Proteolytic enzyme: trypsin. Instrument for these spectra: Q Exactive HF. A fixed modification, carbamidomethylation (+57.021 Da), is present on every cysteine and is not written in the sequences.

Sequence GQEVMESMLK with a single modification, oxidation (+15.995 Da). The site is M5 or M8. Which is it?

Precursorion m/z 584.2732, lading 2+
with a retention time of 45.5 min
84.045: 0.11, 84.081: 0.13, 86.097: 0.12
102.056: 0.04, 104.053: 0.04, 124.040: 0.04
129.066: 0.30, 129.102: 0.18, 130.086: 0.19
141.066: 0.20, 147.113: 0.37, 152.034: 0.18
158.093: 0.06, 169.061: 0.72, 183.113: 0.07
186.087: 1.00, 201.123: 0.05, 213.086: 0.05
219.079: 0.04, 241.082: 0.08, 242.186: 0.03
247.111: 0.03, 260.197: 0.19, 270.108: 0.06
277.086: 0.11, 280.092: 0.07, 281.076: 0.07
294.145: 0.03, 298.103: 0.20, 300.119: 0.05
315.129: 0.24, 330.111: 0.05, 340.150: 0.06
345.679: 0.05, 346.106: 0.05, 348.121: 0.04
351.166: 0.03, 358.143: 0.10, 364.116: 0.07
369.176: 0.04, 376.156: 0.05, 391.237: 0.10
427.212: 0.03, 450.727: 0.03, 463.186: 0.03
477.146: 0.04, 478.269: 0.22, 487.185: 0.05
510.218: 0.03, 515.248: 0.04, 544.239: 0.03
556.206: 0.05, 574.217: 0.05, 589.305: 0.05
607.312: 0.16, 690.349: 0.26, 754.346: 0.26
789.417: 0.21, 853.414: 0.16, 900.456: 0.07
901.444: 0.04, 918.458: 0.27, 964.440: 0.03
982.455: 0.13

Evidence: y3 at 391.237, y4 at 478.269 and y5 at 607.312. Fits M5. Does not fit M8. The modification lies on M5, hence GQEVM[+15.9949]ESMLK.

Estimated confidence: 0.99
Marked peaks:
y1	147.113
y2	260.197
y3	391.237
y4	478.269
y5	607.312
y6	754.346
y7	853.414
y7^2	427.212
y8	982.455
b2	186.087
b3	315.129
y1-H2O	129.102
y1-NH3	130.086
y2-H2O	242.186
y5-H2O	589.305
y6-CH4SO	690.349
y7-CH4SO	789.417
y8-CH4SO	918.458
y8-H2O	964.440
b2-NH3	169.061
b3-NH3	298.103
a2	158.093
int(SM)	219.079
int(VM[+15.9949])	247.111
int(M[+15.9949]E)	277.086
int(ESM-H2O)	330.111
int(M[+15.9949]ES-H2O)	346.106
int(ESM)	348.121
int(EVM[+15.9949]-H2O)	358.143
int(M[+15.9949]ES)	364.116
int(EVM[+15.9949])	376.156
int(VM[+15.9949]ES)	463.186
immonium E-H2O	84.045
immonium K-NH3	84.081
immonium L/I	86.097
immonium E	102.056
immonium M	104.053